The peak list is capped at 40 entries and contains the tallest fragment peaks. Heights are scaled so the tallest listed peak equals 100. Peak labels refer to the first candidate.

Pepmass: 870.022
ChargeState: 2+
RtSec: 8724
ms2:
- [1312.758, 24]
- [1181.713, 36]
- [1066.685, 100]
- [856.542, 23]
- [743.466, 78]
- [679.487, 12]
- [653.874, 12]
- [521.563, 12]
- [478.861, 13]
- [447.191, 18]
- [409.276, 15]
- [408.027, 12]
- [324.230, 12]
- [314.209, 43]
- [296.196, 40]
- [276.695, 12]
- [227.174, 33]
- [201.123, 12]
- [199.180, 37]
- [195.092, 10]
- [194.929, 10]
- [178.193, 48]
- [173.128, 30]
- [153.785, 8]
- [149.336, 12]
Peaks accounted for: 743.466 = y7, 856.542 = y8 +L, 1066.685 = y10 +PL, 1181.713 = y11 +D, 1312.758 = y12 +M, 227.174 = b2 +LL, 314.209 = b3 +S, 296.196 = b3-H2O, 409.276 = b4-H2O, 199.180 = a2, 173.128 = int. LS-CO, 201.123 = int. LS, 324.230 = int. PLL, 447.191 = int. SLMD
Plausible peptides:
1) LLSLMDPLLPLSVLSK (0.90)
Mods: none
Theoretical neutral mass: 1738.0314 Da
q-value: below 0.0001

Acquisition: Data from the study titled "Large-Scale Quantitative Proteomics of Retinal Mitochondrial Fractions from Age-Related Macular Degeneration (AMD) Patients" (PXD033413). Sample from Homo sapiens. Enzyme: trypsin. The experiment used Orbitrap Fusion Lumos as its mass spectrometer.